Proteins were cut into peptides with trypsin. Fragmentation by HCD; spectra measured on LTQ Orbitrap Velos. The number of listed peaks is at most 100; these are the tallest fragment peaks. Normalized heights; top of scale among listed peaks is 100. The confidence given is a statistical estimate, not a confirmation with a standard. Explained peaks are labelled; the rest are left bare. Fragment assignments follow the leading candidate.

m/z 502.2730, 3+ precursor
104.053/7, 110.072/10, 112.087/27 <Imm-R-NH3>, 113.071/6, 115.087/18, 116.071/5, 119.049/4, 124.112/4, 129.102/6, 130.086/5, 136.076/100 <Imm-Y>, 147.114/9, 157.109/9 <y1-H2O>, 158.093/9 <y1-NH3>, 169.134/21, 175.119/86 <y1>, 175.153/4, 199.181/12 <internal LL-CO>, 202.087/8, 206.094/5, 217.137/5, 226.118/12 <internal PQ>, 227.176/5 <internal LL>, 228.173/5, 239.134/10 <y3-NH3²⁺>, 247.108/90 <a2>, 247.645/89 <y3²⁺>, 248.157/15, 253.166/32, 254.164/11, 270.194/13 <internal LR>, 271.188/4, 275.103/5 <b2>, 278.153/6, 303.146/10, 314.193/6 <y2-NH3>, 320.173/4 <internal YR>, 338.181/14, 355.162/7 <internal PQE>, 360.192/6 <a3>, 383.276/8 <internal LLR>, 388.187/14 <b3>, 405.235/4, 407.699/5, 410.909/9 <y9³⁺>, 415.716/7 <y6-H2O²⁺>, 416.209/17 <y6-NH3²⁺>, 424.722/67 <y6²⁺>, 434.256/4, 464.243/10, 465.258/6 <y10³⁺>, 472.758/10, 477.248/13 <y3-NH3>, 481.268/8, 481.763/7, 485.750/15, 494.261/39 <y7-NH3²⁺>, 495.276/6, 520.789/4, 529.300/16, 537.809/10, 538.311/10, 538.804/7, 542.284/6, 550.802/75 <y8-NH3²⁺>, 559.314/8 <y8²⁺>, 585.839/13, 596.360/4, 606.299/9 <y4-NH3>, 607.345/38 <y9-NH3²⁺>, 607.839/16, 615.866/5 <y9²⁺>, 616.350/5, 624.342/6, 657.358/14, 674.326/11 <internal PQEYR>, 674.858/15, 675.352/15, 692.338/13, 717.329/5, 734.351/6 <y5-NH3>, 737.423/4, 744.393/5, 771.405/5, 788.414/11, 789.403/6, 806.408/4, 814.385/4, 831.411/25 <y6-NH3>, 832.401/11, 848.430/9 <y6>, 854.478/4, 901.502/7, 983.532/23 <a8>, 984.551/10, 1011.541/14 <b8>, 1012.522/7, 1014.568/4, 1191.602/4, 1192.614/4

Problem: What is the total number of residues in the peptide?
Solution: It contains 11 residues.

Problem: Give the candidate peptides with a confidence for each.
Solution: (-17.03)-QYLLRPQEYRR
Confidence: 99%